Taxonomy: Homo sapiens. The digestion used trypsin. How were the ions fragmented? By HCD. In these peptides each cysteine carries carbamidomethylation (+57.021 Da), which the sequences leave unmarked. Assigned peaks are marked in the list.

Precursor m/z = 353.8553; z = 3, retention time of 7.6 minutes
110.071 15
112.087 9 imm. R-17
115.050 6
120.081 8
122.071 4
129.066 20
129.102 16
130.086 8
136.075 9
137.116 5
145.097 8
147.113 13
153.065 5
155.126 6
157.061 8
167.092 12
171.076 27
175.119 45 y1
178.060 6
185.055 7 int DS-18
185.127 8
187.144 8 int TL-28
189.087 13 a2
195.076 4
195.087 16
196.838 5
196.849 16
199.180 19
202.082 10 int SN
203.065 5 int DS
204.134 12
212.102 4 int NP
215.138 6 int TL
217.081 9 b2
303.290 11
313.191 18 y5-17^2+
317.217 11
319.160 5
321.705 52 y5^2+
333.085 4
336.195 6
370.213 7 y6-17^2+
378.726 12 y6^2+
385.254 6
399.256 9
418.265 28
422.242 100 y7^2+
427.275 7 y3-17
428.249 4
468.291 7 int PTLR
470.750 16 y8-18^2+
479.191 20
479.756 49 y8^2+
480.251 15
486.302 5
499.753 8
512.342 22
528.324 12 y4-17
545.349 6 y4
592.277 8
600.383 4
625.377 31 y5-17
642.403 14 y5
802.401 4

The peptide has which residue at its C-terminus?
Arginine, R.

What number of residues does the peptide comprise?
9 residues long.

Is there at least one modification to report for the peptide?
No.

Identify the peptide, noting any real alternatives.
1. TDSNPTLRR [99%]

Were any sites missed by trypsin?
n = 1; after R8.

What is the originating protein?
F-box only protein 11 (FBXO11, Q86XK2), residues 716 to 724.